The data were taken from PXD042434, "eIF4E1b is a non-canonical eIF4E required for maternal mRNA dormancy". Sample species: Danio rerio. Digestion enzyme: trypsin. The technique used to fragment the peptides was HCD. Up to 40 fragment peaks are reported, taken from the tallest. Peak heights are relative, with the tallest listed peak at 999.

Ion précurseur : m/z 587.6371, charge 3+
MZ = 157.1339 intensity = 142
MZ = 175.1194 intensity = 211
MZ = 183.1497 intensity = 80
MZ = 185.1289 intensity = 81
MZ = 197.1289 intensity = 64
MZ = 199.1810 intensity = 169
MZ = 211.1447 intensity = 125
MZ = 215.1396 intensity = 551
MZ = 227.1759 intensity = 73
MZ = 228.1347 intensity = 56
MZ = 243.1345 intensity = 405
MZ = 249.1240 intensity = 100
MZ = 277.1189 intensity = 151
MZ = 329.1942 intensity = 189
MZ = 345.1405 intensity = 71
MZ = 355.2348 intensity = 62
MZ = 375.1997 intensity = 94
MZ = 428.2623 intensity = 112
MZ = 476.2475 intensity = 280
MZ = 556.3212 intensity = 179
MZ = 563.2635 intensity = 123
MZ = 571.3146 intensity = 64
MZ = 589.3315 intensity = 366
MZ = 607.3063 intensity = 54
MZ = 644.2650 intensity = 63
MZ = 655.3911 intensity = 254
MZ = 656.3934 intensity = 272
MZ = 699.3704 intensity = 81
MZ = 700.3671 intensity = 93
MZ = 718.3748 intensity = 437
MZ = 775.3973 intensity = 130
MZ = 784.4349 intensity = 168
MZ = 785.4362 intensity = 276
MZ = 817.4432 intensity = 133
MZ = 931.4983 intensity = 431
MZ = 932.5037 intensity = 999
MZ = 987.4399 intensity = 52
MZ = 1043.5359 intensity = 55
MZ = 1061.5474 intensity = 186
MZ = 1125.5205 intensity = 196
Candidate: LLQTDQMNVELTAER 0.99
Cleavages seen: 10 of 14 | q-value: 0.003 | Termini: one end was not made by the enzyme
What each peak is: {"y1": 175.1194, "y3": 375.1997, "y4": 476.2475, "y5": 589.3315, "y6": 718.3748, "y7": 817.4432, "b2": 227.1759, "b3": 355.2348, "b5": 571.3146, "b6": 699.3704, "y6-H2O": 700.3671, "a2": 199.1810, "internal QTD": 345.1405}